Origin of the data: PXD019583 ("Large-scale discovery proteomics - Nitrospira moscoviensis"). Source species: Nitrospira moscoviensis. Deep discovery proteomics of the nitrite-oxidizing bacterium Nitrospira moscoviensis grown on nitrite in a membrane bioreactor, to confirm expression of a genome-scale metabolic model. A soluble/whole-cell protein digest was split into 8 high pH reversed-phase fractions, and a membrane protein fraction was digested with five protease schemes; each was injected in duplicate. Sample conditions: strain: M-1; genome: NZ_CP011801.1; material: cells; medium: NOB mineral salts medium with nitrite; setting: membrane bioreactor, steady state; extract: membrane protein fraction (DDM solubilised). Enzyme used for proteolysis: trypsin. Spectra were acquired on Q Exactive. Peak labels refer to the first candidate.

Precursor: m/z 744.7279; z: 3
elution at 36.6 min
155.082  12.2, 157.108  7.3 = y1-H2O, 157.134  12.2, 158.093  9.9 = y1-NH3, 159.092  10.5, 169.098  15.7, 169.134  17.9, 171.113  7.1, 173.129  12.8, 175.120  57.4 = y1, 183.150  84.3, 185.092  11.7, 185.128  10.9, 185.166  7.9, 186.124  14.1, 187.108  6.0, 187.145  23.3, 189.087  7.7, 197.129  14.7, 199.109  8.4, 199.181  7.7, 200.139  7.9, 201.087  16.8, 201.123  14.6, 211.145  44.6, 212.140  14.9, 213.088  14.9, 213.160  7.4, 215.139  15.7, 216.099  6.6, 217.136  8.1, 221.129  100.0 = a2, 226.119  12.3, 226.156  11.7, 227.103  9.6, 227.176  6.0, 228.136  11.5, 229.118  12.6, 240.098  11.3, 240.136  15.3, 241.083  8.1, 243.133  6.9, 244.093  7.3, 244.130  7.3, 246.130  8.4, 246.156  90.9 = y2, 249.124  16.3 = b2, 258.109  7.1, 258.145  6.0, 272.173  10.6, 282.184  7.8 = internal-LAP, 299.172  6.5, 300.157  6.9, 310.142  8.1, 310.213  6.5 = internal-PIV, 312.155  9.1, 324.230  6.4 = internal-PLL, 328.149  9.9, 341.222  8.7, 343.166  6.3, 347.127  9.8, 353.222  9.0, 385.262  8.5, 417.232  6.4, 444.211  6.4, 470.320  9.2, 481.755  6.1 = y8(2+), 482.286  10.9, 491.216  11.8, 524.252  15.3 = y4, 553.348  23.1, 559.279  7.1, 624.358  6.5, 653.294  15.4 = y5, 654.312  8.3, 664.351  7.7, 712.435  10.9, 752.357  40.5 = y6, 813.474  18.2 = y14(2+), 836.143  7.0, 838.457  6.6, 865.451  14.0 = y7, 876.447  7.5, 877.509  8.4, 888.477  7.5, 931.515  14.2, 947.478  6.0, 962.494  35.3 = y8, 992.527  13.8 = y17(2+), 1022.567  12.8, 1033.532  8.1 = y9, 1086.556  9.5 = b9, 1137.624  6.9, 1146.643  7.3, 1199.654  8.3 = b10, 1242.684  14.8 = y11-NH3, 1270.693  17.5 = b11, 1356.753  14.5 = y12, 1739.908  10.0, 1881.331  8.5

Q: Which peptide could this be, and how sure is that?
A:
1. TFNEDLRPLLAPIVEYDAR [99%]

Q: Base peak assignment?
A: At m/z 221.129: a2, corresponding to the first 2 residues (TF), charge 1+, minus CO.

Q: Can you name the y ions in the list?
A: y1, y2, y4, y5, y6, y7, y8, y9, y12, y14 and y17.

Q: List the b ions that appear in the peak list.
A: b2, b9, b10 and b11.